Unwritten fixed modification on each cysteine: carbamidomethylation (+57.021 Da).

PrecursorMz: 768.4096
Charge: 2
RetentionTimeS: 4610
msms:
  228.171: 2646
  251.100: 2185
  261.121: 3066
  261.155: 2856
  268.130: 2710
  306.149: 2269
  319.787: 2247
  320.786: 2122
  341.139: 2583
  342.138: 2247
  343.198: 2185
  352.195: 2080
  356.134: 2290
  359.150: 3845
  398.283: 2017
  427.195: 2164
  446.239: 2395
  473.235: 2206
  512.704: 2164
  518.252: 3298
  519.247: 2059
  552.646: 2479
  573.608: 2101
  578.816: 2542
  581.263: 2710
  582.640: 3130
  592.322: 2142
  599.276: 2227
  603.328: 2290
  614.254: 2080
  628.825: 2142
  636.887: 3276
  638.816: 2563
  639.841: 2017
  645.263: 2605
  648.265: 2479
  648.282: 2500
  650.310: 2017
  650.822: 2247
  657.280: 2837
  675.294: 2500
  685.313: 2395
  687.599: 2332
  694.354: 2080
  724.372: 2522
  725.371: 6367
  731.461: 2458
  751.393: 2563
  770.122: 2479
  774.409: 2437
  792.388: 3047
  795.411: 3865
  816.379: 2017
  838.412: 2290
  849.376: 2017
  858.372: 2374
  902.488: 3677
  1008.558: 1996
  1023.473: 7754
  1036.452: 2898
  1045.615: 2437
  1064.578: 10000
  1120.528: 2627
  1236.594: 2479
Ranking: {"ETQLGIVAPFWFK": 0.45}
Measured neutral mass: 1534.805 Da
Labelled peaks:
| m/z | ion |
|---|---|
| 341.139 | b3-H2O |
| 359.150 | b3 |
| 724.372 | y5 |
| 795.411 | y6 |
| 1064.578 | y9 |

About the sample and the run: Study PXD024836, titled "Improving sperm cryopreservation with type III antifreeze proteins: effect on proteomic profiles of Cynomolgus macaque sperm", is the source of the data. Proteins were cut into peptides with trypsin. The mass spectrometer was timsTOF Pro.